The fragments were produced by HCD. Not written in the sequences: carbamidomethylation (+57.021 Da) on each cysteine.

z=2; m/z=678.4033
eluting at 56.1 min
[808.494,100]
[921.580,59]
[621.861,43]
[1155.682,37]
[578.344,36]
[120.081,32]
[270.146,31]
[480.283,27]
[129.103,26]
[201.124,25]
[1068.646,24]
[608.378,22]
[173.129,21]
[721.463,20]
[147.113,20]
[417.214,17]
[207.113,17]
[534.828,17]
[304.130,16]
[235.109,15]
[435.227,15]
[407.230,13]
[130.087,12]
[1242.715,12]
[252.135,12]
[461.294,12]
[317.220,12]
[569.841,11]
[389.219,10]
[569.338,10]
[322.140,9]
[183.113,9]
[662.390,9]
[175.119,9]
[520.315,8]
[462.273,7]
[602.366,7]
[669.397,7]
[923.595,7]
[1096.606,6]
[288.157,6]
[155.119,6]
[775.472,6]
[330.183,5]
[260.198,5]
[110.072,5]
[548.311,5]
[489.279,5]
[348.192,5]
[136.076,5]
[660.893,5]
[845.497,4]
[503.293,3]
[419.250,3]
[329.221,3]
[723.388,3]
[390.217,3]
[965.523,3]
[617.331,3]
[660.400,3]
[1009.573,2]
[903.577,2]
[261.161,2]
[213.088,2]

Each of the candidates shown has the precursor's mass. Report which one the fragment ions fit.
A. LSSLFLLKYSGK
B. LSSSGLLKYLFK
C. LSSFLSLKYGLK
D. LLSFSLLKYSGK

Select C (LSSFLSLKYGLK). Matched b and y ion counts: 11 for A, 9 for B, 20 for C and 5 for D.

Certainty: very strong, 99%
Assigned peaks: F immonium (120.081), y1-H2O (129.103), y1-NH3 (130.087), Y immonium (136.076), y1 (147.113), a2 (173.129), b2-H2O (183.113), b2 (201.124), internal SF-CO (207.113), internal SF (235.109), y2 (260.198), internal FL (261.161), b3-H2O (270.146), b3 (288.157), internal SSF-H2O (304.130), y3 (317.220), internal SSF (322.140), internal SLK (329.221), internal SFL-H2O (330.183), internal SFL (348.192), a4 (407.230), b4-H2O (417.214), b4 (435.227), y8^2 (461.294), y4-H2O (462.273), y4 (480.283), a5 (520.315), y9^2 (534.828), b5 (548.311), y10-H2O^2 (569.338), y10-H2O^2 iso1 (569.841), y10^2 (578.344), y5 (608.378), b6-H2O (617.331), y11^2 (621.861), p-H2O^2 (669.397), y6 (721.463), y7 (808.494), y8-H2O (903.577), y8 (921.580), y9 (1068.646), b10 (1096.606), y10 (1155.682), y11 (1242.715)